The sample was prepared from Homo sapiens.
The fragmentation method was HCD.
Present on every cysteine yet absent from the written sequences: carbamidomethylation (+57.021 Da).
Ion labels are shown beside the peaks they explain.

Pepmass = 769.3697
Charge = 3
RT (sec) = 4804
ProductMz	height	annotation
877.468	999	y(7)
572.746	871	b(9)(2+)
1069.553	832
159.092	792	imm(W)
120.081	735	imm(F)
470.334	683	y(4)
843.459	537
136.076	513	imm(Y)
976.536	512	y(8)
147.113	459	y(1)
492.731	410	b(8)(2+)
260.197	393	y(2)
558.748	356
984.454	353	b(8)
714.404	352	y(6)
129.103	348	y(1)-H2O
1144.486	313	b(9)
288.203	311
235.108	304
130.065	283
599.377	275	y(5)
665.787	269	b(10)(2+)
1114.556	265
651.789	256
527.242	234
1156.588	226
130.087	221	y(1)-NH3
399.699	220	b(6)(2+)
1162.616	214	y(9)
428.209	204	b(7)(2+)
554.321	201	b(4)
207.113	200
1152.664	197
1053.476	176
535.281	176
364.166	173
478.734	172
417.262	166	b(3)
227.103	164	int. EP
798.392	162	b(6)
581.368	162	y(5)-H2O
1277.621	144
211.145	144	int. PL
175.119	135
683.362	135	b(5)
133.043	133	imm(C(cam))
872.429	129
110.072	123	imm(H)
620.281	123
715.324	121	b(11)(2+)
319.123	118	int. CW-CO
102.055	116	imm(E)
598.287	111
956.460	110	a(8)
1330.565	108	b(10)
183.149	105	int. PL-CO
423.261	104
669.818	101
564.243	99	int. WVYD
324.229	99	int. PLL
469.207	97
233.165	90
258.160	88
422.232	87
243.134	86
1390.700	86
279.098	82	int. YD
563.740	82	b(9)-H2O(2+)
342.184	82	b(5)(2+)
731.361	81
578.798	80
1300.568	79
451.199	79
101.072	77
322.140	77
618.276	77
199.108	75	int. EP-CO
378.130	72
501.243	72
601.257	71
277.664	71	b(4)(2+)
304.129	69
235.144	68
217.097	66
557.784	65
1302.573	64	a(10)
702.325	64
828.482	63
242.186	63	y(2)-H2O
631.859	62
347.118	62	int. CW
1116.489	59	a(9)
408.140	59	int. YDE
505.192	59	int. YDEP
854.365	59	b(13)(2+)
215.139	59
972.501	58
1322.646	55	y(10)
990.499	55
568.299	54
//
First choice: RLFHEDGECWVYDEPLLK [0.99]
Modifications: only the fixed ones
Theoretical neutral mass: 2305.0838 Da
Explained intensity: 62%
Bond coverage: 14 of 17
Organism: Homo sapiens
Stretches of unproven order: R1-F3, P15-L16